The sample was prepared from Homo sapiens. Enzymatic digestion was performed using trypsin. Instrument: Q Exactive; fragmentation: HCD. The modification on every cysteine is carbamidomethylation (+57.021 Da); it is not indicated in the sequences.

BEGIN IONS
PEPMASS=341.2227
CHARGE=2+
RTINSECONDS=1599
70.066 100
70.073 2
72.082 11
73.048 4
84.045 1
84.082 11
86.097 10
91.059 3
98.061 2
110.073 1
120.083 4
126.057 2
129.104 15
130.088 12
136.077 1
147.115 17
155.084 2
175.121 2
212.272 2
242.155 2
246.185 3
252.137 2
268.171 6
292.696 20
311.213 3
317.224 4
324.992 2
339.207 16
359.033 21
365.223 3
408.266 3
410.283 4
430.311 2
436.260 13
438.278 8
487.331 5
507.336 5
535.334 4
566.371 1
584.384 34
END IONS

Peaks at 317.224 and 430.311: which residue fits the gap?
The distance between the peaks is 113.087, which fits the residue mass of leucine or isoleucine (L/I), 113.084.

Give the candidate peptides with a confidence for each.
PPGLAVK
Confidence: confident, 99%

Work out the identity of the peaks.
70.07 is imm(P); 72.08 is imm(V); 84.08 is imm(K-17); 86.10 is imm(L/I); 129.10 is y1-18; 130.09 is y1-17; 147.12 is y1; 155.08 is internal PG; 242.16 is internal GLA; 246.19 is y2; 252.14 is b3; 268.17 is internal PGL; 292.70 is y6^2; 317.22 is y3; 339.21 is internal PGLA; 365.22 is b4; 408.27 is a5; 430.31 is y4; 436.26 is b5; 438.28 is internal PGLAV; 487.33 is y5; 507.34 is a6; 535.33 is b6; 584.38 is y6

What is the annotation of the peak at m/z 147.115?
Ion: y1. m/z: 147.115. Corresponds to the last residue (K), charge 1+.

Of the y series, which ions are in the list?
y1, y2, y3, y4, y5 and y6.